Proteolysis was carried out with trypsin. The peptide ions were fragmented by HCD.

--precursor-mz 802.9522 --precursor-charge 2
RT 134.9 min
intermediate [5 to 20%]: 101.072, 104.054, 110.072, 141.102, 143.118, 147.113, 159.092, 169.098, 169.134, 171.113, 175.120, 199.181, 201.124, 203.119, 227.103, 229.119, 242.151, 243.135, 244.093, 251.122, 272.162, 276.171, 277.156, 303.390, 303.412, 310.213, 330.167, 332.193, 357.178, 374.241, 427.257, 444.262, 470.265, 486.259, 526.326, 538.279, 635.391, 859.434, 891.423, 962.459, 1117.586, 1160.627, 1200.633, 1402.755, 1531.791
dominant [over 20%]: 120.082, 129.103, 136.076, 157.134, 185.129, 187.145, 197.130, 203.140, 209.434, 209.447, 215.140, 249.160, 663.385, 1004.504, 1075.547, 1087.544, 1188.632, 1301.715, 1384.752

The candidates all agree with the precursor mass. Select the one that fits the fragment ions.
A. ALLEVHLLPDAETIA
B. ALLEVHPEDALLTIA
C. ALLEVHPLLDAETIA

Answer: B

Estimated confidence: 0.99
Peaks accounted for:
1188.632	b11
1075.547	b10
1384.752	b13-H2O
663.385	b6
1301.715	b12
203.140	y2
157.134	a2
185.129	b2
1004.504	b9
110.072	imm. H
1402.755	b13
427.257	b4
1160.627	y11-H2O
635.391	a6
526.326	b5
538.279	b10++